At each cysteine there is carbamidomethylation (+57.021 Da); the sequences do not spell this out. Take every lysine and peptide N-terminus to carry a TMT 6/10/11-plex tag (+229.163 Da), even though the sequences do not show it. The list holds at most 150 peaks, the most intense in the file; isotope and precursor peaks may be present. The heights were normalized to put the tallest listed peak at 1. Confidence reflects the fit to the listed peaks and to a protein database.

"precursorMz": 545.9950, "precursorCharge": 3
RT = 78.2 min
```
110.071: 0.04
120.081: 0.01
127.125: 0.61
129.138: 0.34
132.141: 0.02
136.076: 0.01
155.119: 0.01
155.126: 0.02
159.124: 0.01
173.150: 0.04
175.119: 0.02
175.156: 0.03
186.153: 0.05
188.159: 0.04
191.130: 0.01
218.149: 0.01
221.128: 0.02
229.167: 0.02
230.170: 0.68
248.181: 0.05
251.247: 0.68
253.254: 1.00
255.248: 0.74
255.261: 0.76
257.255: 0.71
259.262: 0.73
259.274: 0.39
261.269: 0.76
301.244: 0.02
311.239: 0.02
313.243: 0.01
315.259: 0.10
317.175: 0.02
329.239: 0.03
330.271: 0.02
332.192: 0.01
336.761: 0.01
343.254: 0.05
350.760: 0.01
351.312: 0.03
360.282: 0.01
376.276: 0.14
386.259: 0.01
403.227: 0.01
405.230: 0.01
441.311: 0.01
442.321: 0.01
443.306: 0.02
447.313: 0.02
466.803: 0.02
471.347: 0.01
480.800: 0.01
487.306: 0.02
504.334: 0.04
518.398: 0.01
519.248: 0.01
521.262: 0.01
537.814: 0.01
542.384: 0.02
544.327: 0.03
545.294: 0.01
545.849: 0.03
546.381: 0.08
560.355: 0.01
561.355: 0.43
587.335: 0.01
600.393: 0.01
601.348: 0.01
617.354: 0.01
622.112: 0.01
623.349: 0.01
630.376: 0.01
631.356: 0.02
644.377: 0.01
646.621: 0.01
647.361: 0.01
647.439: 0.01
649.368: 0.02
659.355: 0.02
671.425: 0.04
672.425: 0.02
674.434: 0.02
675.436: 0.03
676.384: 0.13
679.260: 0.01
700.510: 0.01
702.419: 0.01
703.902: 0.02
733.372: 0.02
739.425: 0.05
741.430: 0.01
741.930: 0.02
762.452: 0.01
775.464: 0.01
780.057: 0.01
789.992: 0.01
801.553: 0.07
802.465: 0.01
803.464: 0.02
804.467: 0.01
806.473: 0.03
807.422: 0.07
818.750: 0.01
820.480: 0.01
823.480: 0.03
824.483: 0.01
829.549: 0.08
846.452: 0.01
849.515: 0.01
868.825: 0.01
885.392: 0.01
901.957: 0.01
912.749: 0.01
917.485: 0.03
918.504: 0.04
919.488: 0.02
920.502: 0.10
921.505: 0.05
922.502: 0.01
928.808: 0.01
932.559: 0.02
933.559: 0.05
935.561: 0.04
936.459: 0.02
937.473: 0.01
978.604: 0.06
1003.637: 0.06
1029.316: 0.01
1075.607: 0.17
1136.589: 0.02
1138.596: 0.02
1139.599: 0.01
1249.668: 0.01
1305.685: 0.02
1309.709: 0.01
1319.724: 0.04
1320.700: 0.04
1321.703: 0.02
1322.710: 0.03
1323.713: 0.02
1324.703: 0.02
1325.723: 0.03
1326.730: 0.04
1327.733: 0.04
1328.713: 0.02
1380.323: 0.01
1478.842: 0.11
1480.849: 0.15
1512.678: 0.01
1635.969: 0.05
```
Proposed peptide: IKEMN[Deamidated]GQK - 0.90
Mass error: -0.1 ppm; Matched intensity: 25%; Measured neutral mass: 1634.963 Da
Annotation:
* 376.28 = y1
* 504.33 = y2
* 561.36 = y3
* 676.38 = y4
* 807.42 = y5
* 936.46 = y6
* 647.36 = y7^2
* 343.25 = b1
* 700.51 = b2
* 350.76 = b2^2
* 829.55 = b3
* 480.80 = b4^2
* 487.31 = y2-NH3
* 544.33 = y3-NH3
* 659.36 = y4-NH3
* 315.26 = a1
* 801.55 = a3
* 1635.97 = parent
* 230.17 = whole tag
* 127.13 = reporter
* 129.14 = reporter

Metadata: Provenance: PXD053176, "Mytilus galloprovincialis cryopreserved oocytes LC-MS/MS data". Biological source: Mytilus galloprovincialis. Conditions of this sample: material: oocytes; multiplexed conditions: seawater control, DMSO 1.5 M, ethylene glycol 1.5 M, each cryoprotectant with flash freezing or monitored slow freezing; fraction: 5. Proteolysis: trypsin. The mass spectrometer was LTQ Orbitrap Elite.